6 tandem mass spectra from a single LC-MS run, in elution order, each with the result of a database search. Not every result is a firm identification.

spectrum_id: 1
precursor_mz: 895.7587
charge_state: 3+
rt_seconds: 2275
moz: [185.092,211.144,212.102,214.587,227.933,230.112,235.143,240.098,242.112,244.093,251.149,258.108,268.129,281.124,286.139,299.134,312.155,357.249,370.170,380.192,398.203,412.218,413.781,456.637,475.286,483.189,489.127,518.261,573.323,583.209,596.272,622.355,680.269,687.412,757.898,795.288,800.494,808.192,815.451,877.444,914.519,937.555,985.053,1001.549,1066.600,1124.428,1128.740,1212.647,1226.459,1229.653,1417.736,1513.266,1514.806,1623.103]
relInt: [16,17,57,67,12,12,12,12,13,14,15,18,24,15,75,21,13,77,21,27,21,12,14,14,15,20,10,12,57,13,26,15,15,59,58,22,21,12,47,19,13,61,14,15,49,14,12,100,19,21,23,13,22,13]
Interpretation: QETSNHDNTDTTKPNSVIESEPIK as its M+1 isotope
Match probability: 90%
Peak identities:
230.11 a(2)
240.10 b(2)-H2O
258.11 b(2)
281.12 int PNS-H2O
299.13 int PNS
357.25 y(3)
398.20 int PNSV
573.32 y(5)
680.27 b(6)-NH3
795.29 b(7)-NH3
815.45 y(7)
914.52 y(8)
1001.55 y(9)
1124.43 b(10)-H2O
1212.65 y(11)
1226.46 b(11)-NH3

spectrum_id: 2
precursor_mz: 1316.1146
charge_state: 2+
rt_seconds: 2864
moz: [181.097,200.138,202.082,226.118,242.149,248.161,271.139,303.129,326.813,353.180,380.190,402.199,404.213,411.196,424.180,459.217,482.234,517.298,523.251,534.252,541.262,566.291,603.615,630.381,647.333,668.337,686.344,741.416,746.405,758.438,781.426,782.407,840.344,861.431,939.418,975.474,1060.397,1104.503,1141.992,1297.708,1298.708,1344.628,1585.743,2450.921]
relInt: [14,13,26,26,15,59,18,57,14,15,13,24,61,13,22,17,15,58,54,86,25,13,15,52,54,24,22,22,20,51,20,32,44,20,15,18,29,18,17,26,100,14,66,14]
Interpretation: TSNVNSNLSQPQQQENDVIGNDTK as its M+1 isotope
Match probability: 75%
Other candidates: TSNVNSN(deam)LSQPQQQENDVIGNDTK (5%); TSNVN(deam)SNLSQPQQQENDVIGNDTK (5%)
The 1 Da shift has two readings: isotope or deamidation.
Peak identities for the leading candidate:
248.16 y(2)
303.13 b(3)
402.20 b(4)
459.22 y(4)-H2O
482.23 int QPQQ
534.25 y(5)
647.33 y(6)
746.41 y(7)
861.43 y(8)
975.47 y(9)
1585.74 y(14)

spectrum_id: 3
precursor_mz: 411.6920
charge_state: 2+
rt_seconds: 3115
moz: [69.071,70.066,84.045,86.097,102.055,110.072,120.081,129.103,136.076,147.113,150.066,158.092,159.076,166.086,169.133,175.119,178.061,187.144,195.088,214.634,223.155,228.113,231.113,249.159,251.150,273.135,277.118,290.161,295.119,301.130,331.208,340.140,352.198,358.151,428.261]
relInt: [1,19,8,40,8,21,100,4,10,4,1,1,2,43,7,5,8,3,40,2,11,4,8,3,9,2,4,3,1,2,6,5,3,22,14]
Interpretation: HGYIGEF
Match probability: 60%
Peak identities:
84.05 E-H2O immonium
86.10 L/I immonium
102.06 E immonium
110.07 H immonium
120.08 F immonium
136.08 Y immonium
166.09 y(1)
195.09 b(2)
277.12 y(2)-H2O
340.14 b(3)-H2O
358.15 b(3)

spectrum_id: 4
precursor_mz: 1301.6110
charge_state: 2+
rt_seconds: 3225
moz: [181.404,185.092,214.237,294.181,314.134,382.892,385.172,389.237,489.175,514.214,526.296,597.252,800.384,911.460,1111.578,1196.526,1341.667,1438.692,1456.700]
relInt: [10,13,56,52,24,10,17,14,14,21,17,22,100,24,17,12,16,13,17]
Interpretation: TEPSEAETTTVNTESLGQAEHEIK as its M+1 isotope
Match probability: 55%
Peak identities:
314.13 int EPS
385.17 int PSEA
389.24 y(3)
514.21 int PSEAE
526.30 y(4)
597.25 b(6)-H2O
911.46 y(8)
1111.58 y(10)
1341.67 y(12)
1438.69 y(13)-NH3

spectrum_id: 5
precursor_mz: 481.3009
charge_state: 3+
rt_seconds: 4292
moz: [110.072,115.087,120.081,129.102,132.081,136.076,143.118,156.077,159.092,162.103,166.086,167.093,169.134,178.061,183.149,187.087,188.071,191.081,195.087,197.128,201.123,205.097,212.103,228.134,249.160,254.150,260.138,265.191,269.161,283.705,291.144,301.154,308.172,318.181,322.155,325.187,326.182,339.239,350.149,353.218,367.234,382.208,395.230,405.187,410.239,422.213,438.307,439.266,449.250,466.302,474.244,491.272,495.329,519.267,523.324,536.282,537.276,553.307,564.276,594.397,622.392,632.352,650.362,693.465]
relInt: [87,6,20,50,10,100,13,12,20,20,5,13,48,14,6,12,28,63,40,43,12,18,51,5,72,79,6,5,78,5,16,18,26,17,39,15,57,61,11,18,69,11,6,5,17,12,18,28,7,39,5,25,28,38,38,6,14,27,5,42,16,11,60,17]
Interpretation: VKPVGIVVPNLGHL
Match probability: 99%
Peak identities:
110.07 H immonium
254.15 int PVG
269.16 y(2)
308.17 y(3)-H2O
325.19 int PNL
326.18 y(3)
367.23 int PVGI
382.21 int PNLG
410.24 int VVPN
422.21 int NLGH
439.27 y(4)
466.30 int PVGIV
519.27 int PNLGH
536.28 y(5)-NH3
553.31 y(5)
594.40 b(6)
650.36 y(6)
693.47 b(7)

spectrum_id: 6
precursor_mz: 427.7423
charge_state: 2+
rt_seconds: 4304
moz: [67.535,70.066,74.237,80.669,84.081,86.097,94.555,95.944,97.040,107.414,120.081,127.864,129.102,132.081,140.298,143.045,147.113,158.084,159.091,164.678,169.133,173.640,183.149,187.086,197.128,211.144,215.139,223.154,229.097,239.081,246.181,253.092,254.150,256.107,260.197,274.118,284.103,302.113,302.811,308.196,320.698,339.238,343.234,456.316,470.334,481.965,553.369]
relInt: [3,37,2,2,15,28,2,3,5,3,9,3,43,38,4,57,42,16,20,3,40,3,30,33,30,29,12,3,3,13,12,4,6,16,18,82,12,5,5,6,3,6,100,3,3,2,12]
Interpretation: DWPLPVK
Match probability: 98%
Peak identities:
70.07 P immonium
84.08 K-NH3 immonium
86.10 L/I immonium
129.10 y(1)-H2O
147.11 y(1)
159.09 W immonium
169.13 int PV-CO
183.15 int PL-CO
197.13 int PV
211.14 int PL
246.18 y(2)
274.12 a(2)
284.10 b(2)-H2O
302.11 b(2)
308.20 int PLP
343.23 y(3)
456.32 y(4)
553.37 y(5)

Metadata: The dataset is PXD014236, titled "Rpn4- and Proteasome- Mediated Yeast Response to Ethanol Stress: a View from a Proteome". Derived from Saccharomyces cerevisiae. Baker's yeast strains (wild type, RPN4 deletion, and reduced-proteasome PRE1 promoter mutant) were exposed briefly to ethanol. The proteomes were compared to see how the ubiquitin-proteasome system and Rpn4 shape the ethanol stress response. Sample conditions: medium: YPD. The digest was prepared with trypsin. The mass spectrometer used for acquisition was Q Exactive HF.